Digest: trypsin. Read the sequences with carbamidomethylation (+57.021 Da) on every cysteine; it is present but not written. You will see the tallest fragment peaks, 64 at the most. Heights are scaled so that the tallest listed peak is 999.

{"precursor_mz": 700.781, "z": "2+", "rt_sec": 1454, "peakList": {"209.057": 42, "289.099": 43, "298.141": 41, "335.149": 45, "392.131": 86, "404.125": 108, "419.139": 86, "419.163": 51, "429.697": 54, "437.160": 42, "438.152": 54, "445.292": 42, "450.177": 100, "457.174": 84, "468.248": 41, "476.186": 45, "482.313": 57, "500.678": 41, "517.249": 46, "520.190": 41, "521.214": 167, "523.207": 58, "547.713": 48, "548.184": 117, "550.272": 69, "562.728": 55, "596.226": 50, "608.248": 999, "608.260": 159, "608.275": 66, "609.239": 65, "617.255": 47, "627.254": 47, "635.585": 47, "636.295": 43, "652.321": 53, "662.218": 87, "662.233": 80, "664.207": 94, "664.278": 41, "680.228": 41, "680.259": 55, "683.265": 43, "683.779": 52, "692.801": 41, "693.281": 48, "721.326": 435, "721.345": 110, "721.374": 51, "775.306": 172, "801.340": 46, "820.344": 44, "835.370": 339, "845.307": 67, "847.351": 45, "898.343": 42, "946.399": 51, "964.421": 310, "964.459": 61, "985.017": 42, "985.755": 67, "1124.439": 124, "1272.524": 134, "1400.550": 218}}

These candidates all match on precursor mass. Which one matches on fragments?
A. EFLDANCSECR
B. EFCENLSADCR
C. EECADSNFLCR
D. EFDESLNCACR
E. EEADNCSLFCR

It is B, EFCENLSADCR. Matched b and y fragment ions: 3 for A, 10 for B, 1 for C, 4 for D and 1 for E.

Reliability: secure, 99%
Annotated peaks: y2 (335.149); y3 (450.177); y4 (521.214); y5 (608.248); y6 (721.326); y7 (835.370); y8 (964.421); y9 (1124.439); y9²⁺ (562.728); b5 (680.228); y8-H2O (946.399); y10-H2O²⁺ (627.254); b3-H2O (419.139); b4-H2O (548.184); b5-H2O (662.218); b6-H2O (775.306); parent (1400.550); CEN internal (404.125)